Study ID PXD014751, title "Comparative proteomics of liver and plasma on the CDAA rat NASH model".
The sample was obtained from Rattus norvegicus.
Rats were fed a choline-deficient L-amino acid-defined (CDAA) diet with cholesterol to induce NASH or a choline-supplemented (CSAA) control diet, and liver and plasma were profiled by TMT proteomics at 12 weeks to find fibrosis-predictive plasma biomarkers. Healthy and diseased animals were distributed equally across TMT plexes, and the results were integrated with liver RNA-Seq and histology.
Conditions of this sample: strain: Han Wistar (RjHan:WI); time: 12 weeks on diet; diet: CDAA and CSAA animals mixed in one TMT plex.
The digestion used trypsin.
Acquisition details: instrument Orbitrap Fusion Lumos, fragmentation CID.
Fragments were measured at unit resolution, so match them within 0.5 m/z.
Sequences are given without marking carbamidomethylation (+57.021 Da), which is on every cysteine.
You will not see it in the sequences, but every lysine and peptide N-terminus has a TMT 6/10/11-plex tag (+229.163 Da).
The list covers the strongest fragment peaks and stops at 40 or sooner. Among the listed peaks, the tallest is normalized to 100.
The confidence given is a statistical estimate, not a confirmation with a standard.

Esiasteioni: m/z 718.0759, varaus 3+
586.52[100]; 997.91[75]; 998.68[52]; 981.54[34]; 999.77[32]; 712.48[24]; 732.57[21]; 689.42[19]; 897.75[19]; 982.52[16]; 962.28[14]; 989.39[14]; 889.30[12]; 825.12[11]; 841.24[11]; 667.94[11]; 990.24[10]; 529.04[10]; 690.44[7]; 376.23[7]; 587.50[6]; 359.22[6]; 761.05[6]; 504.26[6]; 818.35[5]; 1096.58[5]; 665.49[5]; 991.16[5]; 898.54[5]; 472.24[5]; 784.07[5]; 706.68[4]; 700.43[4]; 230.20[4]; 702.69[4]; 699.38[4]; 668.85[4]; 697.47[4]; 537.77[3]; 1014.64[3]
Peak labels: 376.23: y1 +K | 504.26: y2 +Q | 689.42: y4 +GQ | 818.35: y5 +E | 981.54: y6 +Y | 1096.58: y7 +D | 784.07: y9(2+) +LK | 841.24: y10(2+) +N | 897.75: y11(2+) +I | 359.22: b1 +E | 472.24: b2 +I | 699.38: b4 +NL | 529.04: b5(2+) +K | 586.52: b6(2+) +D | 667.94: b7(2+) +Y | 732.57: b8(2+) +E | 761.05: b9(2+) +G | 825.12: b10(2+) +Q | 889.30: b11(2+) +Q | 690.44: y4 13C | 982.52: y6 13C
Ranked matches:
- EINLKDYEGQQK - 99%
Formula: C87[13C]12H161N20[15N]3O29 | Explained intensity: 54% | Bond coverage: 11 of 11 | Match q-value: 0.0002 | From protein: Fibrinogen alpha chain (Fga, P06399) | Protein positions: 192-203